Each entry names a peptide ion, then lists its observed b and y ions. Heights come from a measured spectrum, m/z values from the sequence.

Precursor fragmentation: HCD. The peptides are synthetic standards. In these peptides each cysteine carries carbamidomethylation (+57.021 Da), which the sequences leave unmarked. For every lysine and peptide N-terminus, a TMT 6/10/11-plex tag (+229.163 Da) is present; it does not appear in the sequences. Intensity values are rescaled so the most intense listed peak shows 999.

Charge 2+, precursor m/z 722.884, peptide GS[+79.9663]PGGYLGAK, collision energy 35
	287.1917 → 330 <b1>
	376.2757 → 619 <y1>
	447.3128 → 180 <y2>
	454.1900 → 370 <b2>
	496.2923 → 30 <y8++>
	504.3343 → 669 <y3>
	608.2643 → 50 <b4>
	617.4184 → 350 <y4>
	665.2857 → 20 <b5>
	780.4817 → 110 <y5>
	828.3491 → 40 <b6>
	837.5032 → 170 <y6>
	894.5247 → 100 <y7>
	941.4331 → 50 <b7>
	991.5774 → 999 <y8>
	998.4546 → 30 <b8>

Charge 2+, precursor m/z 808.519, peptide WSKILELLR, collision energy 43
	175.1190 → 999 <y1>
	288.2030 → 140 <y2>
	401.2871 → 480 <y3>
	416.2495 → 250 <b1>
	487.3154 → 260 <b4++>
	503.2816 → 140 <b2>
	530.3297 → 80 <y4>
	543.8574 → 350 <b5++>
	600.8975 → 60 <y8++>
	608.3787 → 919 <b6++>
	643.4138 → 120 <y5>
	664.9208 → 260 <b7++>
	721.4628 → 120 <b8++>
	756.4978 → 120 <y6>
	860.5394 → 170 <b3>
	973.6235 → 120 <b4>
	1086.7075 → 100 <b5>
	1113.7557 → 50 <y7>
	1200.7877 → 180 <y8>
	1215.7501 → 220 <b6>

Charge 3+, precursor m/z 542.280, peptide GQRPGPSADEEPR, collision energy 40
	175.1190 → 669 <y1>
	272.1717 → 999 <y2>
	286.1793 → 40 <b3++>
	287.1917 → 180 <b1>
	363.2164 → 30 <b5++>
	401.2143 → 40 <y3>
	411.7428 → 10 <b6++>
	415.2502 → 210 <b2>
	455.2588 → 40 <b7++>
	490.7774 → 30 <b8++>
	530.2569 → 140 <y4>
	548.2908 → 360 <b9++>